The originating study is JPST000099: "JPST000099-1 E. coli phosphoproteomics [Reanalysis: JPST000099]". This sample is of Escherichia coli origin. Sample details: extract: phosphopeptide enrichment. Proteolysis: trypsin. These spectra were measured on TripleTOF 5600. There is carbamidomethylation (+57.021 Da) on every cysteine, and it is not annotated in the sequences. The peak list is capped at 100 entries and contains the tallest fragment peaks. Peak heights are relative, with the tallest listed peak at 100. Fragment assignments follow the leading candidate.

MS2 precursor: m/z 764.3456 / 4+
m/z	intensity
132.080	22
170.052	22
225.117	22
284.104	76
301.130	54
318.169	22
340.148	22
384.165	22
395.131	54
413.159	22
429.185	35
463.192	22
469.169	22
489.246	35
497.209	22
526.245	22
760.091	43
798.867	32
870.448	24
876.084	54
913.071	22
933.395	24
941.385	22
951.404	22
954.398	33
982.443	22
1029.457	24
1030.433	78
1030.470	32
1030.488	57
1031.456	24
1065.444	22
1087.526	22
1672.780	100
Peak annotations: [(284.104, "b2-NH3"), (301.130, "b2"), (429.185, "b3"), (489.246, "y5"), (526.245, "b4"), (760.091, "p-NH3^4"), (913.071, "b26^3"), (933.395, "y10"), (1030.470, "y11"), (1672.780, "y17")]
Assignment: WNQPGNNGQDRDPWGSSKPGGNSEGNGNK (fairly high)
Elemental formula: C125H184N44O47; Calculated monoisotopic mass: 3053.3360 Da; Explained intensity: 39%; Bond coverage: 8 of 28; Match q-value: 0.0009; Protein: Protein HflK (hflK, P0ABC8); Residues: 3-31; Measured neutral mass: 3053.353 Da; Order not fixed by the main ion series: W1-N2, G5-D12, P13-K18, G20-E24, G25-N26, G27-K29